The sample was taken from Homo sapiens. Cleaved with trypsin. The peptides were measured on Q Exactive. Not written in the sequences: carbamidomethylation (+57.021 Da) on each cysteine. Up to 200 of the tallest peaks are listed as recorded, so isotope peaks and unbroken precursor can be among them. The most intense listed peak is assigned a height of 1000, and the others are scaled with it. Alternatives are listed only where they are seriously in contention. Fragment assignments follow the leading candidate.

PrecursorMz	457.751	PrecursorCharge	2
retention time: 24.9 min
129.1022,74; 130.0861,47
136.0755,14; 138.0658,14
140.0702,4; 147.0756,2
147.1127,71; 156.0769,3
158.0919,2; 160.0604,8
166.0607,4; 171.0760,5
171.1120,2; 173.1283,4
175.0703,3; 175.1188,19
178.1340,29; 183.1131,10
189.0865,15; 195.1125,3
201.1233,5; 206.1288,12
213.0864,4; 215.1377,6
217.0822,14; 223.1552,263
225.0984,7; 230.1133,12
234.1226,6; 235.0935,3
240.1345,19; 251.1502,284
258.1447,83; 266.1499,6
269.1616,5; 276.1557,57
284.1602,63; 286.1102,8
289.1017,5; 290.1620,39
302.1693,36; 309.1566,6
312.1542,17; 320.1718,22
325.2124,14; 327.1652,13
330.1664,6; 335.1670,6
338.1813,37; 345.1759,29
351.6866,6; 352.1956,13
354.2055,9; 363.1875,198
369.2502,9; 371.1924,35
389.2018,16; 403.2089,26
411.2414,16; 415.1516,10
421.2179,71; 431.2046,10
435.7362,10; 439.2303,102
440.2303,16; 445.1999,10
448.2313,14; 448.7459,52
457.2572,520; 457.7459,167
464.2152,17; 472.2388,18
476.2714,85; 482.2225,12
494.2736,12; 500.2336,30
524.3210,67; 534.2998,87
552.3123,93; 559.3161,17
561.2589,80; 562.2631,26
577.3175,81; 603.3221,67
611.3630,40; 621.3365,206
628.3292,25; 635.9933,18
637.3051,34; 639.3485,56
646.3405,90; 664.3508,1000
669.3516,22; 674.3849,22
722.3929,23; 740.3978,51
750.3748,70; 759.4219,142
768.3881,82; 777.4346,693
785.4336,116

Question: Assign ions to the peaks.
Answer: y1-H2O+ 129.1022 | y1-NH3+ 130.0861 | y1+ 147.1127 | int ST-H2O 171.0760 | int LS-CO 173.1283 | int LS-H2O 183.1131 | int ST 189.0865 | int LS 201.1233 | int TL 215.1377 | int SE 217.0822 | a2+ 223.1552 | b2+ 251.1502 | y2-H2O+ 258.1447 | y2+ 276.1557 | int LST-H2O 284.1602 | int LST 302.1693 | int LSE-H2O 312.1542 | int LSE 330.1664 | b3+ 338.1813 | y3-H2O+ 345.1759 | y3+ 363.1875 | int STLS 389.2018 | b4-H2O+ 421.2179 | b4+ 439.2303 | b4+ 13C 440.2303 | p-H2O++ 448.7459 | y4+ 476.2714 | a5+ 524.3210 | b5-H2O+ 534.2998 | b5+ 552.3123 | y5+ 577.3175 | b6-H2O+ 621.3365 | b6+ 639.3485 | y6-H2O+ 646.3405 | y6+ 664.3508 | a7+ 740.3978 | b7-H2O+ 750.3748 | y7-H2O+ 759.4219 | b7+ 768.3881 | y7+ 777.4346

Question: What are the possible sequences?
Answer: HLSTLSEK (confidence 99%)

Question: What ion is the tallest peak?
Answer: m/z: 664.3508 | Ion: y6+ | Description: the last 6 residues (STLSEK), charge 1+

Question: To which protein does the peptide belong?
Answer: Apolipoprotein A-I (APOA1, P02647), residues 223 to 230.